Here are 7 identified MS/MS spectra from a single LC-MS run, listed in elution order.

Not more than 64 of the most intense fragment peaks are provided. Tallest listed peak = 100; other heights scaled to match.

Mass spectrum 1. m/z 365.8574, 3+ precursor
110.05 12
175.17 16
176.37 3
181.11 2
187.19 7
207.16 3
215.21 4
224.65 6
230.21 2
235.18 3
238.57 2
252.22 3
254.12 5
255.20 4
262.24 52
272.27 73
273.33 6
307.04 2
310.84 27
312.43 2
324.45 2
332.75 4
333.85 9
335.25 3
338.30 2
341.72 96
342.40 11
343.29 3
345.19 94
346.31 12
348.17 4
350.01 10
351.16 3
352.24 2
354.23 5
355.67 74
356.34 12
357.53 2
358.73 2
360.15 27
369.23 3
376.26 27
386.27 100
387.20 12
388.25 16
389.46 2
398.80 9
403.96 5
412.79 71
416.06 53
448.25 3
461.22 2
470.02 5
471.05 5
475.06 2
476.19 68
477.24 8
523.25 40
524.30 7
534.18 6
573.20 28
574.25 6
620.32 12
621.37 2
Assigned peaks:
175.17,y1 +R
272.27,y2 +P
386.27,y3 +N
523.25,y4 +H
262.24,y4(2+)
620.32,y5 +P
310.84,y5(2+)
376.26,y6(2+) +M
345.19,b1 +[TMT6plex]-D
476.19,b2 +M
573.20,b3 +P
355.67,b4(2+) +H
412.79,b5(2+) +N
461.22,b6(2+) +P
448.25,a2
360.15,precursor-H2O(3+)
110.05,imm. H
387.20,y3 M+1
477.24,b2 M+1
524.30,y4 M+1
574.25,b3 M+1
621.37,y5 M+1
Call: [TMT6plex]-DMPHNPR
P(correct): 99%

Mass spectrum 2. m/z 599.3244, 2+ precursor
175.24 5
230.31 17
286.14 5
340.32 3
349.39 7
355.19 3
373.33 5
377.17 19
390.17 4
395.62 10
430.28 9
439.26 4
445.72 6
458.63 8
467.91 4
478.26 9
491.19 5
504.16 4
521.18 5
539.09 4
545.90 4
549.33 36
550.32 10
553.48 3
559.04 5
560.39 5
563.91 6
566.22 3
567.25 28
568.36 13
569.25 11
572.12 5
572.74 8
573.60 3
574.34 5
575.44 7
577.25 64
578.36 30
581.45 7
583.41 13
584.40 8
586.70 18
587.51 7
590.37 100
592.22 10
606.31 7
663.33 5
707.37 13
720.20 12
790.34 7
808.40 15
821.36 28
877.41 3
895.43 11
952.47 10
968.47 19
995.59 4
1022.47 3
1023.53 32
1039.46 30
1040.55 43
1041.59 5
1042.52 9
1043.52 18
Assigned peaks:
390.17,y4
491.19,y5 +T
592.22,y6 +T
720.20,y7 +Q
821.36,y8 +T
377.17,b1 +[TMT6plex]-F
478.26,b2 +T
606.31,b3 +Q
707.37,b4 +T
808.40,b5 +T
895.43,b6 +S
952.47,b7 +G
1023.53,b8 +A
286.14,y3-NH3
574.34,y6-H2O
790.34,b5-H2O
877.41,b6-H2O
995.59,a8
590.37,precursor-H2O(2+)
Call: [TMT6plex]-FTQTTSGAR
P(correct): 99%

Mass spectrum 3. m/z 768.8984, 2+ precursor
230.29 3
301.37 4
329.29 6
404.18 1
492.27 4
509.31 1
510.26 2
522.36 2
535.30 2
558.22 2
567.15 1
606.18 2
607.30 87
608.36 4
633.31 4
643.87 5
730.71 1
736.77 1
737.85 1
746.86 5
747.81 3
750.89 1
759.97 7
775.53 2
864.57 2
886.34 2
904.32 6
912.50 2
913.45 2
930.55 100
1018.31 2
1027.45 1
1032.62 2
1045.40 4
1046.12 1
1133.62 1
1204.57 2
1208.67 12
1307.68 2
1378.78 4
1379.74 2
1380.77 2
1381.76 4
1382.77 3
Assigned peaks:
404.18,y4
633.31,y6 +QT
930.55,y9 +PAE
1045.40,y10 +D
1208.67,y11 +Y
329.29,b1 +[TMT6plex]-V
492.27,b2 +Y
607.30,b3 +D
904.32,b6 +PAE
1204.57,b9 +QTA
912.50,y9-H2O
301.37,a1
759.97,precursor-H2O(2+)
608.36,b3 M+1
Call: [TMT6plex]-VYDPAEQTATGR
P(correct): 99%

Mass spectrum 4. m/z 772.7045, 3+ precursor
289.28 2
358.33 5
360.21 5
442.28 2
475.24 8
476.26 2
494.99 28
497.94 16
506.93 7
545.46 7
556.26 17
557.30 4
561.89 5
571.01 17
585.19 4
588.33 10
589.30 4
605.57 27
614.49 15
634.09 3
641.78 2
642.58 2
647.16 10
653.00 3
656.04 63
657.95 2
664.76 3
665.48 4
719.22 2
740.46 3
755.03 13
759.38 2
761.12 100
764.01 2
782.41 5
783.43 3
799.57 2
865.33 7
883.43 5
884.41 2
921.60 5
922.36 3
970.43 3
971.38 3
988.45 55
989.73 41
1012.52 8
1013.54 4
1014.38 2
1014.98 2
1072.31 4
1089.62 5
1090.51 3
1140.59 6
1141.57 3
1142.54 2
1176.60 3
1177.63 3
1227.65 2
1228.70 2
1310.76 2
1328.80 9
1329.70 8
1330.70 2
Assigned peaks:
360.21,y3 +ANR
475.24,y4 +D
588.33,y5 +L
719.22,y6 +M
988.45,y9 +PDG
494.99,y9(2+)
1089.62,y10 +T
545.46,y10(2+)
1176.60,y11 +S
653.00,y12(2+) +Q
358.33,b1 +[TMT6plex]-Q
556.26,b3 +PT
782.41,b5 +PE
883.43,b6 +T
1012.52,b7 +E
1140.59,b8 +Q
571.01,b8(2+)
1227.65,b9 +S
614.49,b9(2+)
1328.80,b10 +T
664.76,b10(2+)
799.57,b13(2+) +PDG
921.60,b15(2+) +ML
605.57,b9-H2O(2+)
656.04,b10-H2O(2+)
476.26,y4 M+1
557.30,b3 M+1
589.30,y5 M+1
783.43,b5 M+1
884.41,b6 M+1
1013.54,b7 M+1
1090.51,y10 M+1
1141.57,b8 M+1
1228.70,b9 M+1
1329.70,b10 M+1
Call: [TMT6plex]-QPTPETEQSTPDGMLDANR
P(correct): 99%

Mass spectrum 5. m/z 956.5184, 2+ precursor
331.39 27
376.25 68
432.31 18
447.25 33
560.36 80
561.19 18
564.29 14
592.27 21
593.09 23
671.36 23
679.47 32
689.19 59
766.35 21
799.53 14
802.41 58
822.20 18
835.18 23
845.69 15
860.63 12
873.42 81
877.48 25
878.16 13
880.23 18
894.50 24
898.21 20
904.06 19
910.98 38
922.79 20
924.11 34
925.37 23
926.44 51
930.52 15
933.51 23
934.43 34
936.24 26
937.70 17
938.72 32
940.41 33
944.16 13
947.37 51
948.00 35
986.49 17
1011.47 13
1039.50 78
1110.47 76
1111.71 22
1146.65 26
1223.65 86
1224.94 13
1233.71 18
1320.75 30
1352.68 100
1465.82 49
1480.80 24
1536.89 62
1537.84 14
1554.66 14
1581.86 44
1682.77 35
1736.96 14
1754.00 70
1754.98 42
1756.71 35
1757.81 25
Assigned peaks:
376.25,y1 +K[TMT6plex]
447.25,y2 +A
560.36,y3 +L
689.19,y4 +E
802.41,y5 +I
873.42,y6 +A
986.49,y7 +L
1146.65,y8 +C[Carbamidomethyl]
1233.71,y9 +S
1320.75,y10 +S
1480.80,y11 +C[Carbamidomethyl]
1581.86,y12 +T
331.39,b1 +[TMT6plex]-T
432.31,b2 +T
592.27,b3 +C[Carbamidomethyl]
679.47,b4 +S
766.35,b5 +S
926.44,b6 +C[Carbamidomethyl]
1039.50,b7 +L
1110.47,b8 +A
1223.65,b9 +I
1352.68,b10 +E
1465.82,b11 +L
1536.89,b12 +A
671.36,y4-H2O
564.29,a3
1011.47,a7
947.37,precursor-H2O(2+)
561.19,y3 M+1
1537.84,b12 M+1
Call: [TMT6plex]-TTC[Carbamidomethyl]SSC[Carbamidomethyl]LAIELAK[TMT6plex]
P(correct): 99%

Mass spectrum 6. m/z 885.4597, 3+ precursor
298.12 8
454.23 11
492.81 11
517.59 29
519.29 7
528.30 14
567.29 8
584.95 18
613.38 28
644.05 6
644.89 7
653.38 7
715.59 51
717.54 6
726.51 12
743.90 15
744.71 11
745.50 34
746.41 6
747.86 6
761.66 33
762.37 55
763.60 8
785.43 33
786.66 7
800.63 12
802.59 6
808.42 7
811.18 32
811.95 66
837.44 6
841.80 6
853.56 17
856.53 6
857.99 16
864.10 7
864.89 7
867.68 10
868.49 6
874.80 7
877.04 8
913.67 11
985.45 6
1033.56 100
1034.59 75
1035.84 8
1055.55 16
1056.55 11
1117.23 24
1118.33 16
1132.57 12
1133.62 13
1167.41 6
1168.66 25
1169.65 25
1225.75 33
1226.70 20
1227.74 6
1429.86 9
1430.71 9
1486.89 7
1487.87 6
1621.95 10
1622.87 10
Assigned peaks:
808.42,y7
1033.56,y9 +PQ
517.59,y9(2+)
1132.57,y10 +V
567.29,y10(2+)
1429.86,y13 +PEA
715.59,y13(2+)
1486.89,y14 +G
743.90,y14(2+)
800.63,y15(2+) +L
785.43,b5
856.53,b6 +A
492.81,b8(2+) +GA
1055.55,b9 +A
528.30,b9(2+)
1168.66,b10 +L
584.95,b10(2+)
1225.75,b11 +G
613.38,b11(2+)
726.51,b13(2+) +PE
762.37,b14(2+) +A
1621.95,b15 +V
811.18,b15(2+)
519.29,y4-H2O
454.23,b2-H2O
717.54,b13-H2O(2+)
802.59,b15-H2O(2+)
1034.59,y9 M+1
1056.55,b9 M+1
1226.70,b11 M+1
1430.71,y13 M+1
1487.87,y14 M+1
1622.87,b15 M+1
Call: [TMT6plex]-LESPEAGAALGPEAVPQAEAQSFR
P(correct): 90%

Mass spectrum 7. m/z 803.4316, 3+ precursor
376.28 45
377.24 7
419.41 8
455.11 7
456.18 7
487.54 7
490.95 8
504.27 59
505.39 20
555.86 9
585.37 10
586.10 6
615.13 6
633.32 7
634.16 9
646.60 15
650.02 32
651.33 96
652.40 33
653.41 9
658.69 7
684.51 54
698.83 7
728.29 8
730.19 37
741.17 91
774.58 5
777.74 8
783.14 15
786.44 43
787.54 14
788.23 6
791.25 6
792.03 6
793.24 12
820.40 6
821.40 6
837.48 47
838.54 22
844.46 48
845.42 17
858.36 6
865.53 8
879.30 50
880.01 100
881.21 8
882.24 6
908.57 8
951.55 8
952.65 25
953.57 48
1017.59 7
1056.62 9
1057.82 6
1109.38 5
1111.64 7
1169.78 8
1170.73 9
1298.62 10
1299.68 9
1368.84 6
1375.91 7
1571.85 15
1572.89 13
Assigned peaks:
376.28,y1 +K[TMT6plex]
504.27,y2 +Q
651.33,y3 +F
837.48,y4 +W
419.41,y4(2+)
555.86,y6(2+) +C[Carbamidomethyl]L
783.14,y10(2+)
684.51,b4
844.46,b5 +C[Carbamidomethyl]
1056.62,b7 +PD
1169.78,b8 +L
585.37,b8(2+)
1298.62,b9 +E
650.02,b9(2+)
730.19,b10(2+) +C[Carbamidomethyl]
1571.85,b11 +L
786.44,b11(2+)
879.30,b12(2+) +W
633.32,y3-H2O
820.40,y4-NH3
377.24,y1 M+1
505.39,y2 M+1
652.40,y3 M+1
838.54,y4 M+1
845.42,b5 M+1
1299.68,b9 M+1
1572.89,b11 M+1
Call: [TMT6plex]-LLDLC[Carbamidomethyl]PDLEC[Carbamidomethyl]LWFQK[TMT6plex]
P(correct): 99%

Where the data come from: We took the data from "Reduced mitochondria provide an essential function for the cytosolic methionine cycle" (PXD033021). The sample under study is from Paratrimastix pyriformis. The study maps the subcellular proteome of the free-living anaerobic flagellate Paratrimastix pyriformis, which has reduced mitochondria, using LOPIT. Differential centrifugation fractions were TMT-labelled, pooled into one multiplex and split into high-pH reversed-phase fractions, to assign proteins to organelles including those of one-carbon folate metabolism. Conditions of this sample: material: cells; tmt channels: differential centrifugation subcellular fractions (LOPIT). The protease used was trypsin. Instrument: Orbitrap Fusion; fragmentation: CID. Fragment m/z values are accurate only to about 0.5.